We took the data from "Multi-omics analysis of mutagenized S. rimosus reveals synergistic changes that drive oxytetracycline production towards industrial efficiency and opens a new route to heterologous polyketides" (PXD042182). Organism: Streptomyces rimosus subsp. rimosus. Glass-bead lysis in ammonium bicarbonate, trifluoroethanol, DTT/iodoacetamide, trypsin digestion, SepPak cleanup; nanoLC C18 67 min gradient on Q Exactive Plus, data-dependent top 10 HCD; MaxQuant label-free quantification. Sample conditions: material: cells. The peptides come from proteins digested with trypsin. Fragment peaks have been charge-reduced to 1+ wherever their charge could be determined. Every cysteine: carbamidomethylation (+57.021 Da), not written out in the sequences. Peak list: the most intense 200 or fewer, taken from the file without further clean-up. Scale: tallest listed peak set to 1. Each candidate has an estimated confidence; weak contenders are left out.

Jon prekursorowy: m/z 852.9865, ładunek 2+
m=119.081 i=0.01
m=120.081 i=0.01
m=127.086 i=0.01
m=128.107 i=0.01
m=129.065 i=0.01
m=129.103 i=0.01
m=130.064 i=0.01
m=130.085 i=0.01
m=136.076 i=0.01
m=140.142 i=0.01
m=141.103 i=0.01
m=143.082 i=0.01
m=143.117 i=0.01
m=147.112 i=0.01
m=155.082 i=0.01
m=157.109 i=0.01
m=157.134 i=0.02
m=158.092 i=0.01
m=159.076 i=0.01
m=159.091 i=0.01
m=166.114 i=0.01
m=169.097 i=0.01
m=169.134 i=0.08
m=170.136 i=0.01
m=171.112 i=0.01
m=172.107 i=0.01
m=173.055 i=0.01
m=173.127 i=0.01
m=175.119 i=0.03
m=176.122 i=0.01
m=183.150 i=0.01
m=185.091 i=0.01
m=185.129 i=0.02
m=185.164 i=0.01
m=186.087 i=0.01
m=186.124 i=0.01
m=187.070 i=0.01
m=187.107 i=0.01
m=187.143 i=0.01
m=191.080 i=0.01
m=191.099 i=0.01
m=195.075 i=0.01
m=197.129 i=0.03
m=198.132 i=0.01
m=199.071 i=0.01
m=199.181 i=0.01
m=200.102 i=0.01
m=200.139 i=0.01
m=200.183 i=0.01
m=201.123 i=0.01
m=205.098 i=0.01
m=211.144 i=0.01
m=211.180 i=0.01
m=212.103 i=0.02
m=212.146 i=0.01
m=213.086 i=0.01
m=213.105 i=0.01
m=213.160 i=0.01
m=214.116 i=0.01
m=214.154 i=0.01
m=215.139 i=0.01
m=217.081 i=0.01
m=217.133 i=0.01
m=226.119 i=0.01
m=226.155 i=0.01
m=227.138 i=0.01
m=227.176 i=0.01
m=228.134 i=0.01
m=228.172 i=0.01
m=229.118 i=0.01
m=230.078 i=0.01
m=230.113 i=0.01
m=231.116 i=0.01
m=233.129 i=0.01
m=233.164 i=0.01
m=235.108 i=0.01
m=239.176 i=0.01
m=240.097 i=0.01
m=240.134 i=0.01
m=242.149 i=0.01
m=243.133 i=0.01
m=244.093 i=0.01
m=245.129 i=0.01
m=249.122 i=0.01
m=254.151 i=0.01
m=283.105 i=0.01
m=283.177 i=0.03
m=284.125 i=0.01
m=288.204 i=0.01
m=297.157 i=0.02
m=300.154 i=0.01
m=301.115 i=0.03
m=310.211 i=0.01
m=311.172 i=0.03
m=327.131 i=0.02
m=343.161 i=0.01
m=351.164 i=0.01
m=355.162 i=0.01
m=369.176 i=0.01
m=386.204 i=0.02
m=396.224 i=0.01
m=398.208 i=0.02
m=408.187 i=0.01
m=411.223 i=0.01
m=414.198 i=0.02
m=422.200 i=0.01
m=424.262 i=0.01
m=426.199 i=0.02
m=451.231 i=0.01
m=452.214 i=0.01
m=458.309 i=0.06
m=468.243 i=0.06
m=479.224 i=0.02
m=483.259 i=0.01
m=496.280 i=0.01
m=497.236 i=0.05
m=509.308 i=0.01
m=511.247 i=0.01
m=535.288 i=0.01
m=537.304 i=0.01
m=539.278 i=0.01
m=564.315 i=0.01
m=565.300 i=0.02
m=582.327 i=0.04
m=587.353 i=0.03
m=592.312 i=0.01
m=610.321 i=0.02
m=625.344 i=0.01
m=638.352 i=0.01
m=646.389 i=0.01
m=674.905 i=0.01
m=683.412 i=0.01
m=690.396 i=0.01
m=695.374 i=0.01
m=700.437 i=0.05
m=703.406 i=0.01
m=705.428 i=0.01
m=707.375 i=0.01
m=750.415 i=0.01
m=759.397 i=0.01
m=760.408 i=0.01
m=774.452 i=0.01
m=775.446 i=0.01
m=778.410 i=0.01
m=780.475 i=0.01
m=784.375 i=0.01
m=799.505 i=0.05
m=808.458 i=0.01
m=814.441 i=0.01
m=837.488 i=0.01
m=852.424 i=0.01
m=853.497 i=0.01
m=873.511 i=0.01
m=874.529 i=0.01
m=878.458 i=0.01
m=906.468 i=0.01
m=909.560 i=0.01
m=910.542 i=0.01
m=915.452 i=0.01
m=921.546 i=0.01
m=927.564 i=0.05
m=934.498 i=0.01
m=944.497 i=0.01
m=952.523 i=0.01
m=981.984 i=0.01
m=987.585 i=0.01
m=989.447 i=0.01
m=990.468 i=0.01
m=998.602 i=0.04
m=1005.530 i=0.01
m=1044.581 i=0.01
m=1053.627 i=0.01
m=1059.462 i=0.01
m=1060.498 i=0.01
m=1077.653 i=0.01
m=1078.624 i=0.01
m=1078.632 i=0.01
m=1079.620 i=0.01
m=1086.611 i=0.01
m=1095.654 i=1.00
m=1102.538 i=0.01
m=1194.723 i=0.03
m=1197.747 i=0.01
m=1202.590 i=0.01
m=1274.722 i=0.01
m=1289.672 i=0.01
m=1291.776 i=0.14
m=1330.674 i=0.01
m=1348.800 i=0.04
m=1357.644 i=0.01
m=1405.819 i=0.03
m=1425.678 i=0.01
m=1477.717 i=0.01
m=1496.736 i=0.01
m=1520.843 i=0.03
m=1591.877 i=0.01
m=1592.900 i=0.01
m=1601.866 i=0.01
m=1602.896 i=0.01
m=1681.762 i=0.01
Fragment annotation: y1 +R 175.119, y2 +L 288.204, y4 +GL 458.309, y5 +E 587.353, y6 +L 700.437, y7 +V 799.505, y8 +Q 927.564, y9 +A 998.602, y10 +P 1095.654, y11 +V 1194.723, y12 +P 1291.776, y12²⁺ 646.389, y13 +G 1348.800, y13²⁺ 674.905, y14 +G 1405.819, y14²⁺ 703.406, y15 +D 1520.843, y16 +A 1591.877, b2 +IA 185.129, b3 +D 300.154, b5 +GG 414.198, b6 +P 511.247, b7 +V 610.321, b8 +P 707.375, b9 +A 778.410, b10 +Q 906.468, b11 +V 1005.530, y1-H2O 157.109, y1-NH3 158.092, y6-NH3 683.412, y8-H2O 909.560, y8-NH3 910.542, y10-H2O 1077.653, y10-NH3 1078.632, b7-H2O 592.312, a2 157.134, a5 386.204, a6 483.259, a7 582.327, a9 750.415, internal GP-CO 127.086, internal PA-CO 141.103, internal GL-CO 143.117, internal GP 155.082, internal AD-CO 159.076, internal PA 169.097, internal PV-CO 169.134, internal GL 171.112, internal AQ-CO 172.107, internal DG 173.055, internal VL-CO 185.164, internal AD 187.070, internal PV 197.129, internal LL-CO 199.181, internal AQ 200.102, internal QV-CO 200.139, internal GGP 212.103, internal VL 213.160, internal LE-CO 215.139, internal LL 227.176, internal QV 228.134, internal DGG 230.078, internal LE 243.133, internal ADG 244.093, internal GPV 254.151, internal PAQ 297.157, internal ADGG 301.115, internal GGPV 311.172, internal DGGP 327.131, internal VPAQ 396.224, internal PAQVL 509.308, internal PAQVLE 638.352, internal PV-CO+i 170.136, y1+i 176.122, internal PV+i 198.132, internal LL-CO+i 200.183, internal GGP+i 213.105
Best candidate: IADGGPVPAQVLEGLLR
Assignment confidence: 99%
Close rivals: none found
Chemical formula: C76H129N21O23 | Monoisotopic mass: 1703.9570 Da | Precursor mass error: +0.8 ppm | Intensity explained: 78% | Cleavages seen: 15 of 16 | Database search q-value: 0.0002 | Protein: Enoyl-[acyl-carrier-protein] reductase (NADPH) FabL (fabL1, A0ABY3YTR7) | Order not shown by the fragments: G14-L15